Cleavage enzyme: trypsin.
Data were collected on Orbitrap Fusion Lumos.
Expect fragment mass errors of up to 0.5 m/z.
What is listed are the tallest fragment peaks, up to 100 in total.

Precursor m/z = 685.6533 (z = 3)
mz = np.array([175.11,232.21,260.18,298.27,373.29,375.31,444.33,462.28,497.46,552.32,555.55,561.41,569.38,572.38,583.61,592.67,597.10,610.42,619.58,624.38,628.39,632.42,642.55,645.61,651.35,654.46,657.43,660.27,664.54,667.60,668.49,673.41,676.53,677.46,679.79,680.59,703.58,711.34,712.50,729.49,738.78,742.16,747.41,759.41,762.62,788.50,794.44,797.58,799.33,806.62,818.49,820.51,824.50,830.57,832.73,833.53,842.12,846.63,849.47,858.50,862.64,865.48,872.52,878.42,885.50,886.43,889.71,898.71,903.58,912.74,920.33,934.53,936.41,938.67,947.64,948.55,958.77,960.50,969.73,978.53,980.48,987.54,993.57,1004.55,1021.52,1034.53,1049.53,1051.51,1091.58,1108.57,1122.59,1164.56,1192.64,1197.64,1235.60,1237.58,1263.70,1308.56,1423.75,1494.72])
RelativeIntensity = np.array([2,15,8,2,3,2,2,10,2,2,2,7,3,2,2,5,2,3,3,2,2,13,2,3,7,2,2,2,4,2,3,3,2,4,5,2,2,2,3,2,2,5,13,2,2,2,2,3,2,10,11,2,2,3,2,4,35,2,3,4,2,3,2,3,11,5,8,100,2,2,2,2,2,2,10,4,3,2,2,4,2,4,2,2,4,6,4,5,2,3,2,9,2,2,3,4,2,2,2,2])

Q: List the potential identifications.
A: {"C[Carbamidomethyl]VLAEREYSEADAVSAER": 0.99}

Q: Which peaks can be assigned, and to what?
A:
  175.11 y1
  232.21 a2
  260.18 b2
  373.29 b3
  375.31 y3
  462.28 y4
  561.41 y5
  619.58 b10 2+
  632.42 y6
  742.16 y13 2+
  747.41 y7
  806.62 y14 2+
  818.49 y8
  842.12 y15 2+
  858.50 b7
  889.71 y16-H2O 2+
  898.71 y16 2+
  947.64 y9
  948.55 y9 13C
  1021.52 b8
  1034.53 y10
  1091.58 b9-NH3
  1108.57 b9
  1197.64 y11
  1237.58 b10
  1423.75 b12
  1494.72 b13

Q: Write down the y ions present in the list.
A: y1, y3, y4, y5, y6, y7, y8, y9, y10, y11, y13, y14, y15 and y16.

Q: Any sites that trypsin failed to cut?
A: 1 (after R6).